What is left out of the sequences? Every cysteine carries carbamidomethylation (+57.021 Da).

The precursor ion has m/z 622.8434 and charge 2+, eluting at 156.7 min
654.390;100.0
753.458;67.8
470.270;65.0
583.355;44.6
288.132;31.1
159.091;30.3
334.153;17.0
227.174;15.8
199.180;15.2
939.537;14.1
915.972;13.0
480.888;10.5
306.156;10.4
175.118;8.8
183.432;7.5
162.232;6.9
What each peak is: 175.118 is y1; 470.270 is y4; 583.355 is y5; 654.390 is y6; 753.458 is y7; 939.537 is y8; 288.132 is b3-H2O; 334.153 is int FW; 159.091 is immonium W
Proposed sequence: GTFWVALPTPR [very strong, 99%]
Modifications: none
Chemical formula: C60H89N15O14
Bonds covered: 6 of 10
Protein's organism: Pseudomonas aeruginosa
Precursor neutral mass: 1243.672 Da
Residues whose order the peaks leave open: G1-F3, P8-P10

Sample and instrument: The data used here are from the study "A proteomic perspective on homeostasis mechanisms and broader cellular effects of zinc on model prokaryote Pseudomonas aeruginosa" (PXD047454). Sample source (organism): Pseudomonas aeruginosa PAO1. Recorded for this sample: material: cells; medium: M9 minimal medium; time: 16 h (mid-log phase). Cleaved with trypsin. Acquisition was done on Q Exactive.